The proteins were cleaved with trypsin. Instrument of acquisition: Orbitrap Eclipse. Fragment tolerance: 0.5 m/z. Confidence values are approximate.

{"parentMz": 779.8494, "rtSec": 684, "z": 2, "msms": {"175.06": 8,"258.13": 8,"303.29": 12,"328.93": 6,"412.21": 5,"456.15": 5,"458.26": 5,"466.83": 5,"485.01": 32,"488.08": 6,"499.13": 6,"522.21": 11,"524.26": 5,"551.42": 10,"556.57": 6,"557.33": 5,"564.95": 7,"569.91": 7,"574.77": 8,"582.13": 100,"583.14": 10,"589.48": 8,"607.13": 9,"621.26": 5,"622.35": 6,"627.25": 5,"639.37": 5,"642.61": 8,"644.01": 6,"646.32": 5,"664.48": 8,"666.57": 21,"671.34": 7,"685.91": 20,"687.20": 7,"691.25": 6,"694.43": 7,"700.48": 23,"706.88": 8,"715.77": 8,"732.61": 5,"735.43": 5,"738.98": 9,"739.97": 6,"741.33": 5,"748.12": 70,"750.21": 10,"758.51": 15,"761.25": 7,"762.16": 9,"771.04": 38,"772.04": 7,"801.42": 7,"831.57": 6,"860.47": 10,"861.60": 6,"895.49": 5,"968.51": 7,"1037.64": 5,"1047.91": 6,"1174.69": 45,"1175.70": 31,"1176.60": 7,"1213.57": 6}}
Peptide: STSATDTHHVEM[Oxidation]AR
Estimated confidence: 0.99
Modified residues: oxidation on M12 | Theoretical neutral mass: 1557.6842 Da | Mass error: +0.0 ppm | Intensity explained: 20% | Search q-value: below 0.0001 | Residues whose order the peaks leave open: S1-T2, S3-A4, T5-T7, E11-A13
Ion assignments: 175.06 (y1+), 522.21 (y4+), 621.26 (y5+), 758.51 (y6+), 895.49 (y7+), 607.13 (y10++), 685.91 (y12++), 664.48 (b7+), 801.42 (b8+), 1037.64 (b10+), 741.33 (y6-NH3+), 258.13 (b3-H2O+), 646.32 (b7-H2O+), 771.04 (p-H2O++)